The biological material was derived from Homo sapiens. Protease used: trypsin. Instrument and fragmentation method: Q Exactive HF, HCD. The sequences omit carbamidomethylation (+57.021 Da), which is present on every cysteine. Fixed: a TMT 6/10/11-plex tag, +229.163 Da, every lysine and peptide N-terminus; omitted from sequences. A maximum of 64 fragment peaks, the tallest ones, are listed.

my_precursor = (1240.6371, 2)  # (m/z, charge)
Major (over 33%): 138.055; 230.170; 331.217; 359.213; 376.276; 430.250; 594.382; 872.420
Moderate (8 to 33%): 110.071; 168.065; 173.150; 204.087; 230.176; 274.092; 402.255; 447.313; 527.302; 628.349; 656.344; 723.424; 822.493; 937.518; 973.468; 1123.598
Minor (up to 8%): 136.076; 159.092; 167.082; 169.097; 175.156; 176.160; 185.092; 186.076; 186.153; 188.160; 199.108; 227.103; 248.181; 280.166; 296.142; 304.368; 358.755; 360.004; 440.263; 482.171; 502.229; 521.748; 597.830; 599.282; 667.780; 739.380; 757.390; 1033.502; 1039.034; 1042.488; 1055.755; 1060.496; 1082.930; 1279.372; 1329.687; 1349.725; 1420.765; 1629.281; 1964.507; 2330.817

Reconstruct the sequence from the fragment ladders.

The precursor appears at m/z 1240.6371 with charge 2+; its neutral mass is 2479.260 Da.

From a start of water plus a proton (19.018), the y ions read from the C-terminal end:
y1 376.276: +357.258 = K(+229.16)
y2 447.313: +71.037 = A
y3 594.382: +147.069 = F
y4 723.424: +129.042 = E
y5 822.493: +99.069 = V
y6 937.518: +115.025 = D
y7 1123.598: +186.080 = W
y? 1420.765: +297.167 = an unresolved gap
Gap from the last y ion to MH+: 1059.50 = an unresolved gap

Series: b; read from: N-terminus; start: a proton (1.007):
b1 359.213: +358.206 = E with the terminal +229.16
b2 430.250: +71.037 = A
b3 527.302: +97.052 = P
b4 656.344: +129.042 = E
b5 757.390: +101.046 = T
b6 872.420: +115.030 = D
b7 973.468: +101.048 = T
b8 1060.496: +87.028 = S

From these steps alone: EAPETDTS<gap 297.167>WDVEFAK.

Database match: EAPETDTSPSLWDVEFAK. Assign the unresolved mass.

297.167: PSL, 297.169 by calculation
The whole peptide comes to 2479.252 Da, against 2479.260 measured.

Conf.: 99%
Peak labels: y1 +K 376.28; y2 +A 447.31; y3 +F 594.38; y4 +E 723.42; y5 +V 822.49; y6 +D 937.52; y7 +W 1123.60; y10 +PSL 1420.77; b1 +E 359.21; b2 +A 430.25; b3 +P 527.30; b4 +E 656.34; b5 +T 757.39; b6 +D 872.42; b7 +T 973.47; b8 +S 1060.50; b5-H2O 739.38; b8-H2O 1042.49; a1 331.22; a2 402.26; a4 628.35; int(SP-H2O) 167.08; int(AP) 169.10; int(SP) 185.09; int(PE-CO) 199.11; int(PE) 227.10; int(SLWD) 502.23; int(PSLWD) 599.28; W immonium 159.09; intact tag 230.17